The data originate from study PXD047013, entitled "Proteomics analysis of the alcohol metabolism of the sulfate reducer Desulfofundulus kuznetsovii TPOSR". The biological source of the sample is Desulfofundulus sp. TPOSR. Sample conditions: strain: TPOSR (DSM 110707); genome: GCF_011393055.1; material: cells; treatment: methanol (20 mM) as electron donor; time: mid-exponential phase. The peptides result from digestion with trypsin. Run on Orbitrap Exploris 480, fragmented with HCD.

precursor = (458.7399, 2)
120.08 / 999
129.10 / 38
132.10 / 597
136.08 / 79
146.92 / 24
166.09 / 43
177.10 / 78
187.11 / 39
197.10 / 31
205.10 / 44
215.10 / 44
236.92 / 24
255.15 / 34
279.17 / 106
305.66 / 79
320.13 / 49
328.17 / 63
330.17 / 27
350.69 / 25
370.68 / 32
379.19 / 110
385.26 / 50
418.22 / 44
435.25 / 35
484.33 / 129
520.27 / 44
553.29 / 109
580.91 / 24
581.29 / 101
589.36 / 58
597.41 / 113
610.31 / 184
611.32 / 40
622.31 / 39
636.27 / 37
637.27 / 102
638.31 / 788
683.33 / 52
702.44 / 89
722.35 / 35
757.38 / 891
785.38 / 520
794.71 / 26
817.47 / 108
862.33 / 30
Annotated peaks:
  132.10 y1 +I
  279.17 y2 +F
  418.22 b4
  581.29 b5 +Y
  638.31 b6 +G
  785.38 b7 +F
  197.10 b2-NH3
  553.29 a5
  610.31 a6
  757.38 a7
  177.10 int FG-CO
  205.10 int FG
  120.08 imm F
  136.08 imm Y
Top hit: GRFGYGFI (95%)
Mods: none
Formula: C45H61N11O10
Calculated mass: 915.4603 Da
Explained intensity: 74%
Backbone bonds with an ion: 4 of 7
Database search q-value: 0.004
Neutral mass: 915.465 Da